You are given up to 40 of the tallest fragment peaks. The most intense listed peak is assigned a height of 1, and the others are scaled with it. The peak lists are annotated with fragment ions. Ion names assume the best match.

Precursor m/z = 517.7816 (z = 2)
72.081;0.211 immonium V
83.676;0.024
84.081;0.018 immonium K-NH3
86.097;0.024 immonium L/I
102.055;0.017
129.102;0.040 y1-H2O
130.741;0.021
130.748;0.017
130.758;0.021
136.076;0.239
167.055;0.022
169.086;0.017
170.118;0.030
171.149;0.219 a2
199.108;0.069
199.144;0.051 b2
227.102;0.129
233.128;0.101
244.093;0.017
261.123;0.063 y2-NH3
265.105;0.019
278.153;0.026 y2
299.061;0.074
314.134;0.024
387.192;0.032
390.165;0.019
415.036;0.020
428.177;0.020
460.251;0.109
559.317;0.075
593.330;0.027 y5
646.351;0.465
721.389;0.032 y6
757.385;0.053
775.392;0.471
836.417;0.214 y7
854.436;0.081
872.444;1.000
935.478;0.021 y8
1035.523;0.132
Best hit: VVDQTTLMK [0.99]
Mods: none
Elemental formula: C44H79N11O15S
Intensity explained: 22%
Bonds covered: 5 of 8
Precursor neutral mass: 1033.549 Da
Order not fixed by the main ion series: T5-L7, M8-K9

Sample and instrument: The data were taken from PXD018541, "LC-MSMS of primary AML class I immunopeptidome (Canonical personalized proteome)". The sample was sourced from Homo sapiens. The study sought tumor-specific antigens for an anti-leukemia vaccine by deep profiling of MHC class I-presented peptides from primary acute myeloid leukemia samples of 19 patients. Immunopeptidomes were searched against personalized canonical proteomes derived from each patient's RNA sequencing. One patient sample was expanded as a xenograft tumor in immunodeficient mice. Experimental condition: material: leukemic blasts; clinical group: acute myeloid leukemia; extract: MHC class I peptides. Prep note: protease digestion skipped. Run on Q Exactive HF.